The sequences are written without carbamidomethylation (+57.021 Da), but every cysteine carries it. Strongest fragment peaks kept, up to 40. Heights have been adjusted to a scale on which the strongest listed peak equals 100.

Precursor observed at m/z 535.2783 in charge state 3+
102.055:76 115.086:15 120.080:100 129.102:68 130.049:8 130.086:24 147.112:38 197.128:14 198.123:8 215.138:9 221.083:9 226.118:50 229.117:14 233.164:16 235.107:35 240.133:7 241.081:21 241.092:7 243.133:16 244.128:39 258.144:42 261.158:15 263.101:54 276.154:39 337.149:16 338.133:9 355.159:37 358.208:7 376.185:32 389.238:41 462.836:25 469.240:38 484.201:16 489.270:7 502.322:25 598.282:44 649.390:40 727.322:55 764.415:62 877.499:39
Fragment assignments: 147.112 = y1 +K; 276.154 = y2 +E; 389.238 = y3 +I; 502.322 = y4 +I; 649.390 = y5 +F; 764.415 = y6 +D; 877.499 = y7 +L; 244.128 = b2 +KD; 469.240 = b4 +PQ; 598.282 = b5 +E; 727.322 = b6 +E; 129.102 = y1-H2O; 130.086 = y1-NH3; 258.144 = y2-H2O; 226.118 = b2-H2O; 355.159 = b6-H2O++; 215.138 = EL-CO internal; 229.117 = LD internal; 233.164 = FI-CO internal; 235.107 = DF-CO internal; 243.133 = EL internal; 261.158 = FI internal; 263.101 = DF internal; 376.185 = LDF internal; 484.201 = PQEE internal; 489.270 = LDFI internal; 102.055 = imm. E; 120.080 = imm. F
Candidate: KDPQEELDFIIEK
How sure: 0.99
Precursor mass error: -0.6 ppm | Matched intensity: 88% | Bonds covered: 10 of 12 | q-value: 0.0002 | Precursor neutral mass: 1602.813 Da | Order not shown by the fragments: K1-D2, P3-Q4

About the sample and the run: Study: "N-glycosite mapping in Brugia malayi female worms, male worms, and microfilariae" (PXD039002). Taxon: Brugia malayi. Sample conditions: material: whole worms; time: adult female; treatment: PNGase F deglycosylation in 18O water; extract: total tryptic peptides (no enrichment). The proteins had been digested by trypsin. Setup: Q Exactive, HCD.